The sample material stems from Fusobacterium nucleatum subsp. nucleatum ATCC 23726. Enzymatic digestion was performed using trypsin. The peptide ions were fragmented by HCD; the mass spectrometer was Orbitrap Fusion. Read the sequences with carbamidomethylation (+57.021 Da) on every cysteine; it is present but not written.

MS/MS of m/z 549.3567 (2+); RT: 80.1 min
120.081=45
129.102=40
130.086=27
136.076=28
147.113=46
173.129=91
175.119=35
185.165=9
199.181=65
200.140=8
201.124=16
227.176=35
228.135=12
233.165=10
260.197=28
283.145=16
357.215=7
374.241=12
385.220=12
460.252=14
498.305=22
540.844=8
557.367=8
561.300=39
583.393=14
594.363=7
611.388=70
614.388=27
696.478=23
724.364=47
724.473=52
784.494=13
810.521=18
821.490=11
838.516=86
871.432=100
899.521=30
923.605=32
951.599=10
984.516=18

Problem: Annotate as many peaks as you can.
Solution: 147.113 [y1], 260.197 [y2], 374.241 [y3], 385.220 [b3], 498.305 [b4], 611.388 [b5], 724.473 [b6], 838.516 [b7], 951.599 [b8], 129.102 [y1-18], 130.086 [y1-17], 357.215 [y3-17], 594.363 [b5-17], 821.490 [b7-17], 583.393 [a5], 696.478 [a6], 810.521 [a7], 923.605 [a8], 540.844 [p-17(2+)]

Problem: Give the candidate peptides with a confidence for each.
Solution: RVELLLNLK
Confidence: high, 99%
Other contenders: nothing close
Another precursor seems to contribute: ILFYTGVER, 2+, precursor 549.30. Ions: 175.119 [y1], 227.176 [b2], 460.252 [y4], 561.300 [y5], 724.364 [y6], 871.432 [y7], 984.516 [y8]